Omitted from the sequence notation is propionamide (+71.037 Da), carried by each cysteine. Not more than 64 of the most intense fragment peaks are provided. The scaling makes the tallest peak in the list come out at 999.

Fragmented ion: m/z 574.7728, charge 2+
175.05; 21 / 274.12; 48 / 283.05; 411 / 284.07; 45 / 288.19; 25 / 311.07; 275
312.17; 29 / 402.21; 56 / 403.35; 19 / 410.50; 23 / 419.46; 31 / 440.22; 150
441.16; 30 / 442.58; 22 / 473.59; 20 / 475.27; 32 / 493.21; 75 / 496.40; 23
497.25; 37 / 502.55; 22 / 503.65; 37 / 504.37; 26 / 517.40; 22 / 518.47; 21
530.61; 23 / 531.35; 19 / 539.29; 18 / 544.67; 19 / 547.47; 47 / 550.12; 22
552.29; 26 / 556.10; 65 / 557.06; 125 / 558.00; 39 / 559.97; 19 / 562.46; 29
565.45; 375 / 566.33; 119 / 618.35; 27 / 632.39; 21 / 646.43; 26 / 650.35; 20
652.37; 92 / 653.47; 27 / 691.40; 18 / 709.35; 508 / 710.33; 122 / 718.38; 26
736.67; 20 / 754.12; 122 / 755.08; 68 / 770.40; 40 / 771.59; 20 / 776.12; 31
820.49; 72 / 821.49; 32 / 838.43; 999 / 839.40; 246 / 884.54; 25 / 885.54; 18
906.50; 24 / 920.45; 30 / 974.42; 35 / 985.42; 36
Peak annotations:
175.05: y1
274.12: y2
402.21: y3
565.45: y4
652.37: y5
709.35: y6
838.43: y7
985.42: y8
493.21: y8²⁺
311.07: b2
440.22: b3
497.25: b4
974.42: b8
691.40: y6-H2O
820.49: y7-H2O
283.05: a2
403.35: y3 isotope
441.16: b3 isotope
566.33: y4 isotope
653.47: y5 isotope
710.33: y6 isotope
821.49: y7-H2O isotope
839.40: y7 isotope
Ranking:
  YFEGSYQVR, confident, 99%
Elemental formula: C53H73N13O16 | Calculated monoisotopic mass: 1147.5298 Da | Share of listed intensity explained: 74% | Bonds covered: 8 of 8 | Neutral mass: 1147.531 Da

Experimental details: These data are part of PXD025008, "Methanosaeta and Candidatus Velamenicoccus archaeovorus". Experimental condition: run type: fraction series; organism: Methanosaeta and Candidatus Velamenicoccus archaeovorus (enrichment culture); material: cells; medium: methanogenic medium with limonene as carbon source; extract: 10 000 S pellet (10kS cells); fraction: gel slice 04. Digestion: trypsin. How were the spectra acquired? On LTQ Orbitrap Velos, using CID. Fragment masses are of low resolution, good to about 0.5 m/z.